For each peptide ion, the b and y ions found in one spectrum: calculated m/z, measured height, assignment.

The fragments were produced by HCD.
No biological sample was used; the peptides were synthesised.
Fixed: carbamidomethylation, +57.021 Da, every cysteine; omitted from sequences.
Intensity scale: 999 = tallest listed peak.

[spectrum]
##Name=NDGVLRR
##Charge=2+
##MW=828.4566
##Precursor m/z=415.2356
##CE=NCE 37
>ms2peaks
• 175.119:459 "y1"
• 230.077:176 "b2"
• 287.099:72 "b3"
• 300.701:999 "y5++"
• 358.214:56 "y6++"
• 386.167:17 "b4"
• 600.394:26 "y5"

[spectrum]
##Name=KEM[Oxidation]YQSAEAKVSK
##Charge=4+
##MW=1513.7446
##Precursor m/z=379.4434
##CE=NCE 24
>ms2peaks
• 147.113:117 "y1"
• 203.094:94 "b3++"
• 234.145:220 "y2"
• 258.145:78 "b2"
• 266.676:139 "y5++"
• 331.198:87 "y6++"
• 333.213:138 "y3"
• 366.716:302 "y7++"
• 392.171:29 "b6++"
• 405.180:500 "b3"
• 410.232:999 "y8++"
• 461.308:74 "y4"
• 474.261:41 "y9++"
• 532.345:289 "y5"
• 568.244:206 "b4"
• 661.388:325 "y6"
• 732.425:51 "y7"
• 819.457:30 "y8"

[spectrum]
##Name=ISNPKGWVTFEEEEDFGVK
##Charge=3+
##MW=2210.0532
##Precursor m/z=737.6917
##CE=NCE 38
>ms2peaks
• 147.113:718 "y1"
• 201.123:469 "b2"
• 246.181:252 "y2"
• 303.203:804 "y3"
• 450.271:999 "y4"
• 565.298:493 "y5"
• 597.336:105 "b6"
• 694.341:517 "y6"
• 783.415:480 "b7"
• 823.383:600 "y7"
• 882.483:291 "b8"
• 900.428:72 "y15++"
• 952.426:567 "y8"
• 983.531:211 "b9"
• 1081.468:335 "y9"
• 1329.584:72 "y11"

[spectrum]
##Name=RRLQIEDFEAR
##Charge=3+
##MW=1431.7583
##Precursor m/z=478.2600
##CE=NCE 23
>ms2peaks
• 175.119:37 "y1"
• 246.156:469 "y2"
• 277.680:14 "b4++"
• 334.222:16 "b5++"
• 375.199:18 "y3"
• 398.743:38 "b6++"
• 456.257:291 "b7++"
• 522.267:120 "y4"
• 529.791:33 "b8++"
• 594.312:999 "b9++"
• 629.831:111 "b10++"
• 637.294:45 "y5"
• 638.836:13 "y10++"
• 766.337:30 "y6"
• 879.421:17 "y7"

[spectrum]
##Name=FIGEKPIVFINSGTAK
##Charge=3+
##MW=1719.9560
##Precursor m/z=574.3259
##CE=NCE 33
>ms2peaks
• 147.113:595 "y1"
• 261.160:618 "b2"
• 463.251:316 "y5"
• 573.830:563 "y11++"
• 577.294:999 "y6"
• 637.877:141 "y12++"
• 690.378:709 "y7"
• 730.909:462 "y14++"
• 785.456:268 "b7"
• 787.451:250 "y15++"
• 837.446:699 "y8"
• 884.524:252 "b8"
• 936.515:370 "y9"
• 1031.592:160 "b9"
• 1049.599:152 "y10"
• 1146.652:587 "y11"

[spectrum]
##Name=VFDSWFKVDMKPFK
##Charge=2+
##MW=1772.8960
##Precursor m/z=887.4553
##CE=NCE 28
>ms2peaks
• 147.113:73 "y1"
• 247.144:113 "b2"
• 294.181:67 "y2"
• 362.171:86 "b3"
• 391.234:999 "y3"
• 449.203:98 "b4"
• 519.329:83 "y4"
• 635.282:84 "b5"
• 650.369:366 "y5"
• 663.357:62 "y10++"
• 706.873:343 "y11++"
• 764.387:330 "y12++"
• 765.396:221 "y6"
• 782.351:84 "b6"
• 837.921:223 "y13++"
• 864.465:238 "y7"
• 910.446:59 "b7"
• 992.560:255 "y8"
• 1009.514:239 "b8"
• 1124.541:364 "b9"
• 1139.628:432 "y9"
• 1255.582:131 "b10"
• 1325.708:98 "y10"
• 1383.677:362 "b11"
• 1412.740:92 "y11"
• 1527.766:170 "y12"

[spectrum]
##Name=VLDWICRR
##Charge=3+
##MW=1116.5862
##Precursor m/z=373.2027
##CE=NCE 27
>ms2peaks
• 175.119:47 "y1"
• 213.160:42 "b2"
• 246.129:4 "y3++"
• 302.671:20 "y4++"
• 328.187:5 "b3"
• 331.220:3 "y2"
• 395.711:704 "y5++"
• 453.224:908 "y6++"
• 491.251:23 "y3"
• 509.766:999 "y7++"
• 604.335:12 "y4"

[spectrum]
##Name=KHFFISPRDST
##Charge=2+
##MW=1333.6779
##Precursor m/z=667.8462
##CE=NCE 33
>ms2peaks
• 120.066:133 "y1"
• 207.098:37 "y2"
• 266.161:304 "b2"
• 413.230:152 "b3"
• 560.298:43 "b4"
• 575.278:110 "y5"
• 603.799:528 "y10++"
• 662.310:295 "y6"
• 673.382:39 "b5"
• 775.394:321 "y7"
• 922.463:696 "y8"
• 1069.531:999 "y9"
• 1206.590:95 "y10"

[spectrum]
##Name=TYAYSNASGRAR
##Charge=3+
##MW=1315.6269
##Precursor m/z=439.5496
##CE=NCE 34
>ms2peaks
• 175.119:48 "y1"
• 246.156:9 "y2"
• 265.118:101 "b2"
• 309.178:10 "y6++"
• 336.155:16 "b3"
• 366.199:30 "y7++"
• 409.715:129 "y8++"
• 459.279:8 "y4"
• 491.247:301 "y9++"
• 526.765:999 "y10++"
• 546.311:19 "y5"
• 608.297:122 "y11++"
• 617.348:16 "y6"
• 731.391:13 "y7"
• 818.423:28 "y8"

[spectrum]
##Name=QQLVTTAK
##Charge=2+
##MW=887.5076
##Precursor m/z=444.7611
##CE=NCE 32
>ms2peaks
• 147.113:736 "y1"
• 218.150:547 "y2"
• 257.124:87 "b2"
• 319.198:346 "y3"
• 370.208:27 "b3"
• 420.245:999 "y4"
• 519.314:487 "y5"
• 632.398:463 "y6"